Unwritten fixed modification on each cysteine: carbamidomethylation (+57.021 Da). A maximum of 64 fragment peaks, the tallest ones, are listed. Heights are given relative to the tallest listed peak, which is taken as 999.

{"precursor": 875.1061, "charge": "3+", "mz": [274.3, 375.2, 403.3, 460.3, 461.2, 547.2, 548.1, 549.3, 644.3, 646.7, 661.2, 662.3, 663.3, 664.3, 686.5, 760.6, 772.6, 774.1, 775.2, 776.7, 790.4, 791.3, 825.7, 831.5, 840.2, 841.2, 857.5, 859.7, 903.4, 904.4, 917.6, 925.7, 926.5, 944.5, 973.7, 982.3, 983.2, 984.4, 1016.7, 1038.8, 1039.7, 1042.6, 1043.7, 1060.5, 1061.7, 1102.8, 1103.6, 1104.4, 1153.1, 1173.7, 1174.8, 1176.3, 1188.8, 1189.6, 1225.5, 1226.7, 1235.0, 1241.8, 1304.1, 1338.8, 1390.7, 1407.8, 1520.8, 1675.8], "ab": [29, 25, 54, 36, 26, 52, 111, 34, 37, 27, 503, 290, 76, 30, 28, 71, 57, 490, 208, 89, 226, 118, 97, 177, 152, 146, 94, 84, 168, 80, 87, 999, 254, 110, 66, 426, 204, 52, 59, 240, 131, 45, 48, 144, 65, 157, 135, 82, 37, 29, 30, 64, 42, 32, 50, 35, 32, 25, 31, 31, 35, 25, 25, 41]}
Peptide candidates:
  [+43.0058]-NDFQLIGIQDGYLSLLQDSGEVR	90%
Modified residues: carbamylation on the N-terminus
Molecular formula: C114H179N31O40
Theoretical neutral mass: 2622.2926 Da
Error: +1.5 ppm
Explained intensity: 60%
Cleavages seen: 15 of 22
Neutral mass: 2622.296 Da
Residues the ladder does not order: N1-D2, G7-I8, D10-Y12, S14-L15, E21-R23
Marked peaks: 403.3 = y3, 460.3 = y4, 547.2 = y5, 548.1 = b4, 549.3 = b4 13C, 661.2 = b5, 662.3 = y6, 663.3 = y6 13C, 776.7 = y14^2+, 790.4 = y7, 791.3 = y7 13C, 831.5 = b7 or y15-18^2+, 840.2 = y15^2+, 903.4 = y8, 904.4 = y8 13C, 917.6 = b16^2+, 925.7 = y17^2+, 944.5 = b8, 982.3 = y18^2+, 1038.8 = y19^2+ or b18^2+, 1102.8 = y20^2+, 1103.6 = y10, 1104.4 = y10 13C, 1176.3 = y21^2+, 1407.8 = b12, 1520.8 = b13

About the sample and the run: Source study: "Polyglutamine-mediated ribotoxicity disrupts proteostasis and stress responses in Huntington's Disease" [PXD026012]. The study covers Homo sapiens and Mus musculus. Experimental condition: method: CID, ion trap MS/MS peak list (MaxQuant). The proteins had been digested by trypsin. Fragment tolerance: 0.5 m/z.